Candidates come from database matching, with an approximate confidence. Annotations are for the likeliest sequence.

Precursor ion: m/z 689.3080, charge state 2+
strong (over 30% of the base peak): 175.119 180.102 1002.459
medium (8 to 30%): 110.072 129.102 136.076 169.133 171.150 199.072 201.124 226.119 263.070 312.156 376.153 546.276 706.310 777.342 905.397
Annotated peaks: y8 (1002.459) | y1 (175.119) | y5 (706.310) | y6 (777.342) | internal-PQ (226.119) | internal-M[+15.9949]D (263.070) | y4 (546.276) | immonium H (110.072) | y7 (905.397) | b3-CH4SO (312.156) | b3 (376.153)
Leading candidate: LM[+15.9949]DPQAC[+57.0215]SHFR 0.99
Mods: oxidation on M2 and carbamidomethylation on C7 | Intensity explained: 59% | Backbone bonds with an ion: 6 of 10 | Protein match: Chymase (CMA1, P23946) | Location: 169-179 | Organism: Homo sapiens | Stretches of unproven order: L1-D3, S8-F10

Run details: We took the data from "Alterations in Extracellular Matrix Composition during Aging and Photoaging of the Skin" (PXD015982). The origin of the sample is Homo sapiens. The study examines how intrinsic aging and photoaging change the proteomic composition of the human dermal extracellular matrix. Skin from six donors in two groups (likely young and aged) was sampled at the hip, the inner arm (sun-protected) and the forearm (sun-exposed). Each sample was split into sequential cellular, soluble ECM and insoluble ECM fractions, which were analysed separately. The sample: material: skin, forearm (sun-exposed); extract: cellular fraction (NaCl/CHAPS). Protease used: trypsin. The experiment used LTQ Orbitrap Velos as its mass spectrometer.